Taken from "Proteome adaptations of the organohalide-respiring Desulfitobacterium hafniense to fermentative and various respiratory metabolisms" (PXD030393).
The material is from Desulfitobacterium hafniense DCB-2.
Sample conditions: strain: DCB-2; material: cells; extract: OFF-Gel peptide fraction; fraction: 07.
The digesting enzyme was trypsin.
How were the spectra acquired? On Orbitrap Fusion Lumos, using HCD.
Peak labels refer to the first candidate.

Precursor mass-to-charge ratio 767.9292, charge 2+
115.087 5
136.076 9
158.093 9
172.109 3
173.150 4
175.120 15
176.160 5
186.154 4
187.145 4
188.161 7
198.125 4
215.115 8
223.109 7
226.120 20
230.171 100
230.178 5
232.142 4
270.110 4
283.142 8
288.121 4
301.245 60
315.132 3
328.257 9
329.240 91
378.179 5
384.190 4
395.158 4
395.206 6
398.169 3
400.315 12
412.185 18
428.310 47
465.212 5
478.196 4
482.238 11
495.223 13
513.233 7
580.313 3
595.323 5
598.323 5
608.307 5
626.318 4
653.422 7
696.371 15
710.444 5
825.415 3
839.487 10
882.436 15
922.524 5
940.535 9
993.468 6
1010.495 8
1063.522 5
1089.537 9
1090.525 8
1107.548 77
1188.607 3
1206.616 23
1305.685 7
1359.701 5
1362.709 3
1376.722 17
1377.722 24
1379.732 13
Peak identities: {"Y immonium": 136.076, "y(1)-17": 158.093, "y(1)": 175.120, "PQ-28 internal": 198.125, "y(2)-17": 215.115, "PQ internal": 226.120, "intact tag": 230.171, "y(2)": 232.142, "GET-18 internal": 270.110, "PQG internal": 283.142, "GET internal": 288.121, "a(1)": 301.245, "QGE internal": 315.132, "b(1)": 329.240, "y(3)-17": 378.179, "y(3)": 395.206, "a(2)": 400.315, "PQGE internal": 412.185, "b(2)": 428.310, "y(4)-17": 465.212, "y(4)": 482.238, "PQGET internal": 513.233, "y(5)": 595.323, "PQGETI internal": 626.318, "b(4)": 653.422, "y(6)": 696.371, "b(5)": 710.444, "y(7)": 825.415, "b(6)": 839.487, "y(8)": 882.436, "b(7)-18": 922.524, "b(7)": 940.535, "y(9)-17": 993.468, "y(9)": 1010.495, "y(10)-18": 1089.537, "y(10)-17": 1090.525, "y(10)": 1107.548, "y(11)-18": 1188.607, "y(11)": 1206.616}
Match: (+229.16)-VVPQGETISYGR
ID confidence: 99%
Modifications: a TMT 6/10/11-plex tag on the N-terminus
Molecular formula: C65[13C]4H112N17[15N]O21
Calculated mass: 1533.8354 Da
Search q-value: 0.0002
Source protein: Alanine racemase (Dhaf_1342, B8G280)
Residues: 253-264
Species: Desulfitobacterium hafniense
Residues whose order the peaks leave open: none